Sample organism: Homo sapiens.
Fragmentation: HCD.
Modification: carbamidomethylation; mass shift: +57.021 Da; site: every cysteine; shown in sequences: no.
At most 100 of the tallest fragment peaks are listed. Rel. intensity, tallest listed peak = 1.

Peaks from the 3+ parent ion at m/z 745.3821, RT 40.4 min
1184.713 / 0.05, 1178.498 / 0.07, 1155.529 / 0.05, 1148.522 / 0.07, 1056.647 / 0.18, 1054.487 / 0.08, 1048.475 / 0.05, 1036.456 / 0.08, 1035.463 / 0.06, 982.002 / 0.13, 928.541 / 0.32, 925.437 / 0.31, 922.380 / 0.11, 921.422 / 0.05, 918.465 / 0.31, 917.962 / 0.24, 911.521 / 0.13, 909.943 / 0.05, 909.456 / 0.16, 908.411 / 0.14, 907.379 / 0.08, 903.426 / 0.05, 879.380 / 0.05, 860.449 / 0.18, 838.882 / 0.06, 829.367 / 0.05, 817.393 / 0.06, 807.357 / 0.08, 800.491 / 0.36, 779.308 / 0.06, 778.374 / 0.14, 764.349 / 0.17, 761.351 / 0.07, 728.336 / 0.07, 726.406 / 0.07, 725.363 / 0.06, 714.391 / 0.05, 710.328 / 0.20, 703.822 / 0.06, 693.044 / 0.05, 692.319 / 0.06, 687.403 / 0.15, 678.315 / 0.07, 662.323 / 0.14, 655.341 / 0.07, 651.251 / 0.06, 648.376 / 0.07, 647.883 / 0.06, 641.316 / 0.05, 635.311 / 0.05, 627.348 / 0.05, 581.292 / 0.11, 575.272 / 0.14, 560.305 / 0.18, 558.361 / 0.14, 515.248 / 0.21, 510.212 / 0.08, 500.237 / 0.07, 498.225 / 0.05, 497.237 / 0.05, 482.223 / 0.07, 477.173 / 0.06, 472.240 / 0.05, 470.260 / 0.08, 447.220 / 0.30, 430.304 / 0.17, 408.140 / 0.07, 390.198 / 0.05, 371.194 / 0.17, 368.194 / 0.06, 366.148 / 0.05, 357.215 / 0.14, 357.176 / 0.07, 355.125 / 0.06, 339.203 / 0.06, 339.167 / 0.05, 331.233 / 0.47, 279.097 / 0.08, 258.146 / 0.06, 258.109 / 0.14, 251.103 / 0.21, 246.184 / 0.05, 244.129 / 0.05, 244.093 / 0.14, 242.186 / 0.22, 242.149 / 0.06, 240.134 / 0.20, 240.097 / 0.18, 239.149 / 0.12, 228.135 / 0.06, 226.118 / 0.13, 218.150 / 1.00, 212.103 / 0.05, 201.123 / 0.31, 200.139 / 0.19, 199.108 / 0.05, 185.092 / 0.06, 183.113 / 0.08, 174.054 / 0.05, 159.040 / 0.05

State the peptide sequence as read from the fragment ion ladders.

A neutral mass of 2233.124 Da follows from the precursor at m/z 745.3821 with charge 3+.

y ions in order from the C-terminus, measured from water plus a proton (19.018):
y2 218.150: +199.132 = a mass that would fit A + K
y3 331.233: +113.083 = L/I
y4 430.304: +99.071 = V
y5 558.361: +128.057 = Q
y6 687.403: +129.042 = E
y7 800.491: +113.088 = L/I
y8 928.541: +128.050 = Q
y9 1056.647: +128.106 = K
y10 1184.713: +128.066 = Q
MH+ minus the last y ion: 1049.42 = a gap, left open

b series read N-terminus first; origin at a proton (1.007):
b1 159.040: +158.033 = D with the terminal +43.01
b? 515.248: +356.208 = a gap, left open
b? 678.315: +163.067 = Y
b? 807.357: +129.042 = E
b? 922.380: +115.023 = D
b? 1178.498: +256.118 = a gap consistent with Q + Q

From b 922.380, y 1184.713 and the neutral mass: 128.05 = Q

Partial sequence: (carb)-D[356.208 Da]YEDQQKQLEQVL[199.132 Da]. L stands for leucine or isoleucine, which have the same mass.

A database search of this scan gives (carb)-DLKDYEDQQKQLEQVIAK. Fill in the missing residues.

356.208 Da is LKD, whose residues add up to 356.206.
199.132 Da is AK, whose residues add up to 199.132.
Its calculated mass is 2233.123 Da, and the precursor gives 2233.124.

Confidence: firm
Fragment assignments: 159.040 b1; 200.139 y2-H2O; 201.123 y2-NH3; 218.150 y2; 228.135 int. QV; 240.097 int. EQ-H2O; 242.149 int. QL; 242.186 int. LK; 244.093 int. DQ; 244.129 a2; 251.103 int. DY-CO; 258.109 int. EQ; 279.097 int. DY; 331.233 y3; 339.167 int. EQV-H2O; 357.176 int. EQV; 357.215 int. LKD; 371.194 int. QLE; 408.140 int. DYE; 430.304 y4; 470.260 int. LEQV; 497.237 b4-H2O; 498.225 b4-NH3; 515.248 b4; 558.361 y5; 647.883 y11-H2O++; 648.376 y11-NH3++; 678.315 b5; 687.403 y6; 714.391 y12++; 800.491 y7; 807.357 b6; 838.882 b13++; 860.449 y14++; 909.456 y15-NH3++; 911.521 y8-NH3; 917.962 y15++; 918.465 y15++ iso1; 922.380 b7; 928.541 y8; 982.002 y16++; 1056.647 y9; 1178.498 b9; 1184.713 y10